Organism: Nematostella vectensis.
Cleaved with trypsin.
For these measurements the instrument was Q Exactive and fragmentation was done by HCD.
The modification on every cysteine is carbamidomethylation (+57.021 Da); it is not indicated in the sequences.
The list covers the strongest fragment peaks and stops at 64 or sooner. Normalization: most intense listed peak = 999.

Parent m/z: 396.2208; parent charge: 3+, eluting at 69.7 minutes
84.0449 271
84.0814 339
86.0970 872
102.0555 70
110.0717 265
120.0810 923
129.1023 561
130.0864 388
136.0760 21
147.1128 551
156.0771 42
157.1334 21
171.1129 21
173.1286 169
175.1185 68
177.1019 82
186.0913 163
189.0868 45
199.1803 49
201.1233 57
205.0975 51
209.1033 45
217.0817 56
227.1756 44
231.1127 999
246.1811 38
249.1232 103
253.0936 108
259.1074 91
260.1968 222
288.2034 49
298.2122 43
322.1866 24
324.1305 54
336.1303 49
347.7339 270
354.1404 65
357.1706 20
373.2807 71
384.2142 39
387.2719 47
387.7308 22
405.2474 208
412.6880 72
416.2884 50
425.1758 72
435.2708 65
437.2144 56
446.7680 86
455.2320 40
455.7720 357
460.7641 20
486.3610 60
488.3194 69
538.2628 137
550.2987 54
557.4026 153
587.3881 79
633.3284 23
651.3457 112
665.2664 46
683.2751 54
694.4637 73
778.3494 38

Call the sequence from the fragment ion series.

Since the precursor at m/z 396.2208 has charge 3+, its neutral mass is 1185.641 Da.

Series: y; read from: C-terminus; start: water plus a proton (19.018):
y1 147.1128: +128.0950 = K
y2 260.1968: +113.0840 = L/I
y3 373.2807: +113.0839 = L/I
y4 486.3610: +113.0803 = L/I
y5 557.4026: +71.0416 = A
y6 694.4637: +137.0611 = H
Remainder from the last y ion to MH+: 492.18 = an unassigned stretch

Sequence with mass gaps: {492.18}HALLLK. Read L as L or I.

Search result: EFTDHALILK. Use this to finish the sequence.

492.18: EFTD, 492.186 by calculation
Its calculated mass is 1185.639 Da, and the precursor gives 1185.641.

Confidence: almost certain, 99%
Peak annotations: y1 = 147.1128, y2 = 260.1968, y3 = 373.2807, y4 = 486.3610, y5 = 557.4026, y6 = 694.4637, y6^2+ = 347.7339, y7^2+ = 405.2474, y8^2+ = 455.7720, y1-18 = 129.1023, y1-17 = 130.0864, y8-18^2+ = 446.7680, b2-18 = 259.1074, b6-18 = 683.2751, a1 = 102.0555, a2 = 249.1232, internal-TD-28 = 189.0868, internal-LI-28 = 199.1803, internal-HA = 209.1033, internal-TD = 217.0817, internal-LI = 227.1756, internal-DH = 253.0936, internal-ALI = 298.2122, internal-HAL = 322.1866, internal-DHA = 324.1305, internal-TDH-18 = 336.1303, internal-TDH = 354.1404, internal-TDHA = 425.1758, internal-HALI = 435.2708, internal-DHAL = 437.2144, Imm-E-18 = 84.0449, Imm-K-17 = 84.0814, Imm-L/I = 86.0970, Imm-H = 110.0717, Imm-F = 120.0810